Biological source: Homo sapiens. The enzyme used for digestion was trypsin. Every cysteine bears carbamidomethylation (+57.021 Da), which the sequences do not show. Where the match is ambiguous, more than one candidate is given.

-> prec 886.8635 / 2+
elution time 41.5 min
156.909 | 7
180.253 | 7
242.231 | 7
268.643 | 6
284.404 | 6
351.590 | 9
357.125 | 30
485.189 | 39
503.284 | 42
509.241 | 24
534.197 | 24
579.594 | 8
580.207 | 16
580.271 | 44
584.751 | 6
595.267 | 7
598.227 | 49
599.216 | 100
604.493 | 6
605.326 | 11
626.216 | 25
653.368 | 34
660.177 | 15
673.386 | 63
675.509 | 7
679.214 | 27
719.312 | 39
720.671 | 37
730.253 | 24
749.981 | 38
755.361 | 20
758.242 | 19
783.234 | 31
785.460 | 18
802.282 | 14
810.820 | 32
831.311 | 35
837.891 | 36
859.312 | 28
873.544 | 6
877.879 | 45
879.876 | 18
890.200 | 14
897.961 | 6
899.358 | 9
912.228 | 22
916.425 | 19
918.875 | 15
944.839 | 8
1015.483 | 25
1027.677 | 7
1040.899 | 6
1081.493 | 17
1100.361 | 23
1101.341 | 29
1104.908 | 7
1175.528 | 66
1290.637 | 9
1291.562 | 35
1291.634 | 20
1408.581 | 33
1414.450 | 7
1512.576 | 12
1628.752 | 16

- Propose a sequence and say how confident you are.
  YDGFDCVY(ph)GLELNK
Posterior probability: 99%

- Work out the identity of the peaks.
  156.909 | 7 ?
180.253 | 7 ?
242.231 | 7 ?
268.643 | 6 ?
284.404 | 6 ?
351.590 | 9 ?
357.125 | 30 ?
485.189 | 39 ?
503.284 | 42 y4
509.241 | 24 ?
534.197 | 24 ?
579.594 | 8 ?
580.207 | 16 b5-18
580.271 | 44 ?
584.751 | 6 ?
595.267 | 7 ?
598.227 | 49 ?
599.216 | 100 ?
604.493 | 6 ?
605.326 | 11 ?
626.216 | 25 ?
653.368 | 34 ?
660.177 | 15 ?
673.386 | 63 y6
675.509 | 7 ?
679.214 | 27 ?
719.312 | 39 y11(2+)
720.671 | 37 ?
730.253 | 24 a6
749.981 | 38 ?
755.361 | 20 ?
758.242 | 19 b6
783.234 | 31 ?
785.460 | 18 ?
802.282 | 14 ?
810.820 | 32 ?
831.311 | 35 ?
837.891 | 36 precursor-98(2+)
859.312 | 28 ?
873.544 | 6 ?
877.879 | 45 ?
879.876 | 18 ?
890.200 | 14 ?
897.961 | 6 ?
899.358 | 9 ?
912.228 | 22 ?
916.425 | 19 y7
918.875 | 15 ?
944.839 | 8 ?
1015.483 | 25 y8
1027.677 | 7 ?
1040.899 | 6 ?
1081.493 | 17 ?
1100.361 | 23 b8
1101.341 | 29 ?
1104.908 | 7 ?
1175.528 | 66 y9
1290.637 | 9 ?
1291.562 | 35 ?
1291.634 | 20 ?
1408.581 | 33 ?
1414.450 | 7 ?
1512.576 | 12 b12
1628.752 | 16 ?